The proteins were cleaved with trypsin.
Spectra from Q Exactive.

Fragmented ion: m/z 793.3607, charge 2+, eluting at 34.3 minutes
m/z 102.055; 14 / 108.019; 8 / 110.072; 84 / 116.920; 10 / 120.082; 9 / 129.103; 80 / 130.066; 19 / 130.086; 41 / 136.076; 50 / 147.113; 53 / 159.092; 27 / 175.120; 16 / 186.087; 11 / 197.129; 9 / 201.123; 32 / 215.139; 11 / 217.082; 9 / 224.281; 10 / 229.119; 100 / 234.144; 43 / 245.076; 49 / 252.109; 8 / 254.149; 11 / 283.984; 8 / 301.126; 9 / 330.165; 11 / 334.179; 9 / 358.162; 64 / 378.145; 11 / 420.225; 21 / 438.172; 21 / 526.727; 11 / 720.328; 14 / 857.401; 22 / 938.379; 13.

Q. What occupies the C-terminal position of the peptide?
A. Lysine, written K.

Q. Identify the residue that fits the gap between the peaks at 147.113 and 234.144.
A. The step is 87.031; serine (S) has residue mass 87.032 and matches it.

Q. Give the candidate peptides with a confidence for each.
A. LDEIEEHNADWSK (confident)

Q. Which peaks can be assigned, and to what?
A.
mz,ion
102.055,E immonium
110.072,H immonium
129.103,y1-H2O
130.086,y1-NH3
147.113,y1
159.092,W immonium
186.087,internal NA
201.123,a2
217.082,internal DE-CO
229.119,b2
234.144,y2
245.076,internal DE
252.109,internal HN
330.165,a3
358.162,b3
420.225,y3
438.172,internal HNAD
720.328,y6
857.401,y7

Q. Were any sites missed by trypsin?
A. Zero.

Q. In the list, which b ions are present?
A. b2 and b3.